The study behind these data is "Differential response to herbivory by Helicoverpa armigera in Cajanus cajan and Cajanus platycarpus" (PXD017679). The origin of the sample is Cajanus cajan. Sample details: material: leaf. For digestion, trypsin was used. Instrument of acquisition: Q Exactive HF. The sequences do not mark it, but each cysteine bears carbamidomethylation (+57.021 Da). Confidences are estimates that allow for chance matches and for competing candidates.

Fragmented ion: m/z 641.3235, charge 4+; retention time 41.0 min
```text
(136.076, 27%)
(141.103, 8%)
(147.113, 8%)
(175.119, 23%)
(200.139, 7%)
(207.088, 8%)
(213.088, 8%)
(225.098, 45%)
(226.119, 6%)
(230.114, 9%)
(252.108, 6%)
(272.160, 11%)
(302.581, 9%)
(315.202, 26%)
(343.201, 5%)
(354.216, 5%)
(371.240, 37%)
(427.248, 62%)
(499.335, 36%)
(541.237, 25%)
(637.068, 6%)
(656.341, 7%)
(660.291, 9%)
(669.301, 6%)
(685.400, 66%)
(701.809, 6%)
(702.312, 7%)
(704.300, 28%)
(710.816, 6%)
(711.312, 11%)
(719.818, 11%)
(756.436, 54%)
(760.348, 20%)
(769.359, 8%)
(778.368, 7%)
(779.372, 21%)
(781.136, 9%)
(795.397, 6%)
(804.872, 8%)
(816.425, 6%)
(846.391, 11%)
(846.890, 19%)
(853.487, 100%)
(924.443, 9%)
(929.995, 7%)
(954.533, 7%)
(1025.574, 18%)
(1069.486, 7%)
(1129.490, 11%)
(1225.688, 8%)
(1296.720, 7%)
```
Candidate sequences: {"HSSTQYPDVNHATVATPAGEKPVR": 0.99}
Modified residues: none; Molecular formula: C110H172N34O37; Error: +1.0 ppm; Bond coverage: 15 of 23; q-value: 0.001; Peptide ends: one end was not made by the enzyme
Ion assignments: 136.076 imm(Y); 175.119 y1; 207.088 b2-H2O; 213.088 int PD; 225.098 b2; 226.119 int PAG; 230.114 int TQ; 252.108 int NH; 272.160 int ATV; 343.201 y6(2+); 354.216 y3-NH3; 371.240 y3; 427.248 y8(2+); 499.335 y4; 541.237 b5; 637.068 prec-NH3(4+); 660.291 b12-H2O(2+); 669.301 b12(2+); 685.400 y6; 704.300 b6; 710.816 b13-H2O(2+); 711.312 b13-NH3(2+); 719.818 b13(2+); 756.436 y7; 760.348 b14-H2O(2+); 769.359 b14(2+); 804.872 b15(2+); 846.391 b16-H2O(2+); 846.890 b16-NH3(2+); 853.487 y8; 929.995 y18(2+); 954.533 y9; 1025.574 y10; 1129.490 b10; 1225.688 y12; 1296.720 y13